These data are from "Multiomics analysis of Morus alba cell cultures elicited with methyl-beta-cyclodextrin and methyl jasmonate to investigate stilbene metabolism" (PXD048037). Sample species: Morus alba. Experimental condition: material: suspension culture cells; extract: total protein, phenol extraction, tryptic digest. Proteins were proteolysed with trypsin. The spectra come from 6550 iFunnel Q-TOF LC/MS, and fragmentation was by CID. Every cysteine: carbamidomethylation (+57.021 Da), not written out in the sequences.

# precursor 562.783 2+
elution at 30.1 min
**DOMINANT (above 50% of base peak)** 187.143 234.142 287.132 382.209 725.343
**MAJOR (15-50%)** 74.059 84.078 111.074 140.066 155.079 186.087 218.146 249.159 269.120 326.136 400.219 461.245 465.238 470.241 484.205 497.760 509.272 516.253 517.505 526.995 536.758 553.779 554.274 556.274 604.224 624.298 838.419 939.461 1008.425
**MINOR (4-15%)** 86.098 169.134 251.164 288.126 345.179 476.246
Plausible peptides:
* GGATITDFQSK	99%
Mods: none; Elemental formula: C48H77N13O18; Calculated mass: 1123.5510 Da; Intensity explained: 60%; Backbone bonds with an ion: 6 of 10; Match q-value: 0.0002; Measured neutral mass: 1123.551 Da; Order not shown by the fragments: G1-A3, F8-Q9, S10-K11
Annotated peaks: imm. T 74.059 | imm. L/I 86.098 | b3 186.087 | y2 234.142 | b4-H2O 269.120 | b4 287.132 | y3-NH3 345.179 | b5-H2O 382.209 | b5 400.219 | y8-H2O 2+ 461.245 | y8 2+ 470.241 | y4 509.272 | p-H2O 2+ 553.779 | p-NH3 2+ 554.274 | y5 624.298 | y6 725.343 | y7 838.419 | y8 939.461